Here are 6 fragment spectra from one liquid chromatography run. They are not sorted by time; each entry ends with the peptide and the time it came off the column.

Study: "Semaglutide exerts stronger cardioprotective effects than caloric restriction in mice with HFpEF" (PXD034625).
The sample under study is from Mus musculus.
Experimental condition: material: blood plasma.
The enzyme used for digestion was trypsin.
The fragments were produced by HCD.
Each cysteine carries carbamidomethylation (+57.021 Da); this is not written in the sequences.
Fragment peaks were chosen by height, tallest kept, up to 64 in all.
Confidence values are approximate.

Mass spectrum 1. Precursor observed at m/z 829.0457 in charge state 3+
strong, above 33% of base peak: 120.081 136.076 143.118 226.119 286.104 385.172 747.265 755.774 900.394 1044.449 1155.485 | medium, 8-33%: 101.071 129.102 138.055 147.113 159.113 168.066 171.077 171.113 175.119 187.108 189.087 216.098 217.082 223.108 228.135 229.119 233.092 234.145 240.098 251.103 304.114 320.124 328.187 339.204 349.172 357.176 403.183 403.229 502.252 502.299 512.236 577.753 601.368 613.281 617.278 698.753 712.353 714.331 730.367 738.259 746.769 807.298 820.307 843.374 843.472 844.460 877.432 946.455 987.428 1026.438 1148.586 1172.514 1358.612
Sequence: TDSVVDLFSYSVQGSGETTYDSK
Assignment confidence: 0.99
Matched peaks: 101.071 (Q immonium) | 120.081 (F immonium) | 129.102 (y1-H2O) | 136.076 (Y immonium) | 147.113 (y1) | 159.113 (internal SV-CO) | 187.108 (internal SV) | 189.087 (a2) | 217.082 (b2) | 223.108 (internal SY-CO) | 228.135 (internal VQ) | 229.119 (internal DL) | 233.092 (internal SY-H2O) | 234.145 (y2) | 251.103 (internal SY) | 286.104 (b3-H2O) | 304.114 (b3) | 328.187 (internal VDL) | 349.172 (y3) | 385.172 (b4-H2O) | 403.183 (b4) | 502.252 (b5) | 512.236 (y4) | 577.753 (y11-H2O^2) | 613.281 (y5) | 617.278 (b6) | 712.353 (b7-H2O) | 714.331 (y6) | 730.367 (b7) | 843.374 (y7) | 877.432 (b8) | 900.394 (y8) | 946.455 (b9-H2O) | 987.428 (y9) | 1026.438 (y10-H2O) | 1044.449 (y10) | 1155.485 (y11-NH3) | 1172.514 (y11) | 1358.612 (y13)
Elution time: 56.6 minutes

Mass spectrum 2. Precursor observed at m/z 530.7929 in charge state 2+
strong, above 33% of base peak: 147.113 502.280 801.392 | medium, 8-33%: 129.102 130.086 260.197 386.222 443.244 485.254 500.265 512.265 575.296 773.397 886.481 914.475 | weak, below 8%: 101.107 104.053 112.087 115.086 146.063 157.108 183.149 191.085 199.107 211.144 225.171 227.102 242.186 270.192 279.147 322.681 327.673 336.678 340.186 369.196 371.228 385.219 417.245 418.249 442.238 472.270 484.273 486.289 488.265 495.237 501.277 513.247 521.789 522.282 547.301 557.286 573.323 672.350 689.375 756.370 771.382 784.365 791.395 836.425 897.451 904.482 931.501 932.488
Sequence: RLMSSPELK
Assignment confidence: 0.99
Matched peaks: 101.107 (K immonium) | 104.053 (M immonium) | 112.087 (R-NH3 immonium) | 129.102 (y1-H2O) | 130.086 (y1-NH3) | 147.113 (y1) | 199.107 (internal PE-CO) | 227.102 (internal PE) | 242.186 (y2-H2O) | 260.197 (y2) | 270.192 (b2) | 279.147 (b5-H2O^2) | 327.673 (b6-H2O^2) | 336.678 (b6^2) | 340.186 (internal PEL) | 371.228 (y3-H2O) | 486.289 (y4) | 488.265 (b4) | 521.789 (precursor-H2O^2) | 522.282 (precursor-NH3^2) | 547.301 (a5) | 557.286 (b5-H2O) | 573.323 (y5) | 575.296 (b5) | 672.350 (b6) | 773.397 (a7) | 784.365 (b7-NH3) | 791.395 (y7) | 801.392 (b7) | 886.481 (a8) | 897.451 (b8-NH3) | 904.482 (y8) | 914.475 (b8)
Elution time: 15.3 minutes

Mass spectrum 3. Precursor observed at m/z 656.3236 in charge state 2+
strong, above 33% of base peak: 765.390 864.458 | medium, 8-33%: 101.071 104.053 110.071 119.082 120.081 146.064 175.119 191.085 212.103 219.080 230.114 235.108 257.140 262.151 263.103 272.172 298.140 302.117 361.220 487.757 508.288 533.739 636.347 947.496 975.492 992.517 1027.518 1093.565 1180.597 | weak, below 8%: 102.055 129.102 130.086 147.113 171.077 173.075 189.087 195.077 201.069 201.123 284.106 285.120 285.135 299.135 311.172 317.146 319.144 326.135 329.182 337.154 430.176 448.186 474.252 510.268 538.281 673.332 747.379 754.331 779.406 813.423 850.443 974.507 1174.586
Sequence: MSTQVEQFVSR
Assignment confidence: 0.99
Matched peaks: 101.071 (Q immonium) | 102.055 (E immonium) | 104.053 (M immonium) | 120.081 (F immonium) | 171.077 (internal ST-H2O) | 175.119 (y1) | 189.087 (internal ST) | 191.085 (a2) | 201.069 (b2-H2O) | 212.103 (internal TQ-H2O) | 219.080 (b2) | 230.114 (internal TQ) | 262.151 (y2) | 299.135 (internal STQ-H2O) | 302.117 (b3-H2O) | 311.172 (internal TQV-H2O) | 317.146 (internal STQ) | 329.182 (internal TQV) | 361.220 (y3) | 430.176 (b4-H2O) | 448.186 (b4) | 487.757 (y8-H2O^2) | 508.288 (y4) | 538.281 (y9-H2O^2) | 636.347 (y5) | 747.379 (y6-H2O) | 765.390 (y6) | 864.458 (y7) | 974.507 (y8-H2O) | 975.492 (y8-NH3) | 992.517 (y8) | 1093.565 (y9) | 1180.597 (y10)
Elution time: 29.4 minutes

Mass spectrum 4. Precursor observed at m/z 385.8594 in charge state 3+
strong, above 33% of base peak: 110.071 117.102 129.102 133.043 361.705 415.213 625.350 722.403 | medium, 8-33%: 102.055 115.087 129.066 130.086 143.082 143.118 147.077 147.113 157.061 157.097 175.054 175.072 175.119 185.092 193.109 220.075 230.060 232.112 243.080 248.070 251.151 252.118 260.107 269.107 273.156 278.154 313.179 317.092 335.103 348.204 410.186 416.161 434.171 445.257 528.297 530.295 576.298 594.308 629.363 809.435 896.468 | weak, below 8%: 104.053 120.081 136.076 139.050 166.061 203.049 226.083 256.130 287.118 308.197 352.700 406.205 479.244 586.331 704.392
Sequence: VCSSPPIHMK
Assignment confidence: 0.99
Matched peaks: 104.053 (M immonium) | 110.071 (H immonium) | 129.102 (y1-H2O) | 130.086 (y1-NH3) | 133.043 (C(cam) immonium) | 147.077 (internal SS-CO) | 147.113 (y1) | 157.061 (internal SS-H2O) | 157.097 (internal SP-CO) | 175.072 (internal SS) | 185.092 (internal SP) | 220.075 (internal CS-CO) | 230.060 (internal CS-H2O) | 232.112 (a2) | 248.070 (internal CS) | 251.151 (internal IH) | 260.107 (b2) | 269.107 (internal HM) | 278.154 (y2) | 308.197 (internal PPI) | 313.179 (y5^2) | 317.092 (internal CSS-H2O) | 335.103 (internal CSS) | 348.204 (internal PIH) | 361.705 (y6^2) | 415.213 (y3) | 416.161 (b4-H2O) | 434.171 (b4) | 445.257 (internal PPIH) | 479.244 (internal PIHM) | 528.297 (y4) | 576.298 (internal PPIHM) | 625.350 (y5) | 722.403 (y6) | 809.435 (y7) | 896.468 (y8)
Elution time: 13.9 minutes

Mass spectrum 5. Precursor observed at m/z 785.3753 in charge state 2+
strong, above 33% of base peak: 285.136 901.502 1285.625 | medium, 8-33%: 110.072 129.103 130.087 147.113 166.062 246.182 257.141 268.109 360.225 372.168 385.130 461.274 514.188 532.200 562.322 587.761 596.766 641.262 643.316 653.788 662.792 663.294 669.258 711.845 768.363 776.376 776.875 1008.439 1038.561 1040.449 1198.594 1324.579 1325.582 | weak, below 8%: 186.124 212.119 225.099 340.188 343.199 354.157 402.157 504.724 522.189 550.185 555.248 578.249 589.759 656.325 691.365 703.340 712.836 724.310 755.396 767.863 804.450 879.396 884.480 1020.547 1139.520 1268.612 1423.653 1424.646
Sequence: FHSCHPLETTNVK
Assignment confidence: 0.99
Matched peaks: 110.072 (H immonium) | 129.103 (y1-H2O) | 130.087 (y1-NH3) | 147.113 (y1) | 225.099 (internal HS) | 246.182 (y2) | 257.141 (a2) | 285.136 (b2) | 340.188 (internal PLE) | 343.199 (y3-NH3) | 354.157 (b3-H2O) | 360.225 (y3) | 372.168 (b3) | 385.130 (internal HSC) | 461.274 (y4) | 504.724 (b8^2) | 514.188 (b4-H2O) | 522.189 (internal HSCH) | 532.200 (b4) | 555.248 (b9^2) | 562.322 (y5) | 596.766 (b10-H2O^2) | 641.262 (a5) | 643.316 (y11^2) | 653.788 (b11-H2O^2) | 656.325 (internal PLETTN) | 662.792 (b11^2) | 663.294 (b11^2 isotope) | 669.258 (b5) | 691.365 (y6) | 711.845 (y12^2) | 776.376 (precursor-H2O^2) | 776.875 (precursor-NH3^2) | 804.450 (y7) | 879.396 (b7) | 884.480 (y8-NH3) | 901.502 (y8) | 1008.439 (b8) | 1020.547 (y9-H2O) | 1038.561 (y9) | 1198.594 (y10) | 1285.625 (y11) | 1324.579 (b11) | 1325.582 (b11 isotope) | 1423.653 (b12) | 1424.646 (b12 isotope)
Elution time: 13.0 minutes

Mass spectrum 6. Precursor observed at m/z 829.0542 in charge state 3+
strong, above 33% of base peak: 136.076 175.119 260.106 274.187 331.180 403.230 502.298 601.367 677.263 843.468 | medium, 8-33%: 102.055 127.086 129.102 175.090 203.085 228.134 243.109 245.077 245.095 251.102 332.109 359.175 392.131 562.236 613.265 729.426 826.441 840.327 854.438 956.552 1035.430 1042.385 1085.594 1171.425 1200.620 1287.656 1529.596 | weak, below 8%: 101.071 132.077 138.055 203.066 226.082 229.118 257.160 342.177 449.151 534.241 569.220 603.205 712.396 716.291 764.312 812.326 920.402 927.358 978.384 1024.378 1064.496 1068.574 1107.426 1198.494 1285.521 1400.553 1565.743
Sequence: AMGVPM[+15.9949]M[+15.9949]GLDYSDEINQVVEVR
Assignment confidence: 0.99
Matched peaks: 101.071 (Q immonium) | 102.055 (E immonium) | 136.076 (Y immonium) | 175.090 (a2) | 175.119 (y1) | 203.066 (internal SD) | 203.085 (b2) | 228.134 (internal IN) | 229.118 (internal LD) | 243.109 (internal NQ) | 245.077 (internal DE) | 245.095 (internal PM[+15.9949]) | 251.102 (internal YS) | 257.160 (y2-NH3) | 260.106 (b3) | 274.187 (y2) | 331.180 (a4) | 332.109 (internal SDE) | 342.177 (internal NQV) | 359.175 (b4) | 392.131 (internal PM[+15.9949]M[+15.9949]) | 403.230 (y3) | 449.151 (internal PM[+15.9949]M[+15.9949]G) | 502.298 (y4) | 562.236 (internal PM[+15.9949]M[+15.9949]GL) | 601.367 (y5) | 677.263 (internal PM[+15.9949]M[+15.9949]GLD) | 712.396 (y6-NH3) | 729.426 (y6) | 826.441 (y7-NH3) | 843.468 (y7) | 920.402 (b9) | 956.552 (y8) | 1035.430 (b10) | 1068.574 (y9-NH3) | 1085.594 (y9) | 1198.494 (b11) | 1200.620 (y10) | 1285.521 (b12) | 1287.656 (y11) | 1400.553 (b13) | 1529.596 (b14) | 1565.743 (y13)
Elution time: 52.6 minutes